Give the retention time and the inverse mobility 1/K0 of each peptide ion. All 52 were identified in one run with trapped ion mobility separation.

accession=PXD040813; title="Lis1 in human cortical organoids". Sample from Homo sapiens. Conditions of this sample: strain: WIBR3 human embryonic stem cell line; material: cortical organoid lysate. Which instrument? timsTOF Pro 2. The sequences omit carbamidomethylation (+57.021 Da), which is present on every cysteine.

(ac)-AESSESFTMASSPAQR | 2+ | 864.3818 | 44.8 min | 1.080
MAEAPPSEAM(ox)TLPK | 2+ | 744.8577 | 31.2 min | 1.002
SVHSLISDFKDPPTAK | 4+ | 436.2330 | 41.0 min | 0.764
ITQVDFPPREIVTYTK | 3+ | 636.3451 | 54.0 min | 0.836
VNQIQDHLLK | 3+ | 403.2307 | 24.6 min | 0.680
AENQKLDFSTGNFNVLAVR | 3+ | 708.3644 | 60.4 min | 0.843
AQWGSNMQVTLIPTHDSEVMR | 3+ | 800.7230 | 58.7 min | 0.984
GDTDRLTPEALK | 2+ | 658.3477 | 26.5 min | 0.932
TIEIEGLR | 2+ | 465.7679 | 38.5 min | 0.804
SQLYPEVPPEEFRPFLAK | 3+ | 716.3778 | 65.7 min | 0.903
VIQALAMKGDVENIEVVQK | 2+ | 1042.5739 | 52.9 min | 1.207
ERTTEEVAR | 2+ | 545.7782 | 3.8 min | 0.848
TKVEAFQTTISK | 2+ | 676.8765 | 24.3 min | 0.955
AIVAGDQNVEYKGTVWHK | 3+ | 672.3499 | 33.7 min | 0.896
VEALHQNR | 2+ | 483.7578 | 3.7 min | 0.810
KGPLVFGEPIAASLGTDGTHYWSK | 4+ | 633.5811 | 68.8 min | 0.896
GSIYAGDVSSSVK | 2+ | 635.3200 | 28.5 min | 0.924
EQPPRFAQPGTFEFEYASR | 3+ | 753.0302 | 54.4 min | 0.884
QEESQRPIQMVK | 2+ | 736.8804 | 15.6 min | 0.989
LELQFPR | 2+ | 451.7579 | 47.9 min | 0.778
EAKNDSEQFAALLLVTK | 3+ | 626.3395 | 63.2 min | 0.891
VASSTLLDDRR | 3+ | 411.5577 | 17.2 min | 0.693
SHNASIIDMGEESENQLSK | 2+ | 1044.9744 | 43.4 min | 1.121
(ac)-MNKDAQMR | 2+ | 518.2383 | 11.6 min | 0.849
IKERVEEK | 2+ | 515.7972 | 0.6 min | 0.810
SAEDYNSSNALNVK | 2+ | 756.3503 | 25.9 min | 0.969
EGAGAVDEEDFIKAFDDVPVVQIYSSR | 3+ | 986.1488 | 90.2 min | 0.999
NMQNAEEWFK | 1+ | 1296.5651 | 45.3 min | 1.529
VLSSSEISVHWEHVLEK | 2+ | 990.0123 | 53.5 min | 1.222
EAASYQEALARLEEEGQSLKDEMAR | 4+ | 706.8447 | 73.1 min | 0.937
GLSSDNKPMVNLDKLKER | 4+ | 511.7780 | 32.5 min | 0.792
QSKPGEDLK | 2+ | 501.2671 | 3.9 min | 0.829
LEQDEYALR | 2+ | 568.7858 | 26.3 min | 0.864
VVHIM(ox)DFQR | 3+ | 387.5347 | 23.2 min | 0.701
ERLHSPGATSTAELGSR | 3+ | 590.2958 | 8.3 min | 0.819
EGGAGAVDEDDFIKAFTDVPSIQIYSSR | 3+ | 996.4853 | 86.0 min | 0.989
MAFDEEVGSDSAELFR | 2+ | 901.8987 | 62.8 min | 1.055
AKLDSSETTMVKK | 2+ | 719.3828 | 10.2 min | 0.969
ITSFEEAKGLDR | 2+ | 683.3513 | 27.3 min | 0.951
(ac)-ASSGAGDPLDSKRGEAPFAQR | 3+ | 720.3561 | 37.5 min | 0.912
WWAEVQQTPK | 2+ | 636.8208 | 40.7 min | 0.946
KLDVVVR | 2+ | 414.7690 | 14.5 min | 0.739
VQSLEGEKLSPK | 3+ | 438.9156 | 18.6 min | 0.805
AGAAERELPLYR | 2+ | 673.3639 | 28.5 min | 0.945
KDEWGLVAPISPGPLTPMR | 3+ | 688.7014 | 69.0 min | 0.838
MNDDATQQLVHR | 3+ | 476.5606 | 20.3 min | 0.741
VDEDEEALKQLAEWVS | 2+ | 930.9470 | 83.9 min | 1.057
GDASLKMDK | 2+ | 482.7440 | 7.1 min | 0.804
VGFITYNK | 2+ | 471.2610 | 32.2 min | 0.781
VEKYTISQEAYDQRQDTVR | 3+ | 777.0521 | 26.4 min | 0.920
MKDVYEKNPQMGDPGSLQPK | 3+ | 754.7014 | 31.0 min | 0.900
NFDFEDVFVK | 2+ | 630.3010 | 68.6 min | 0.891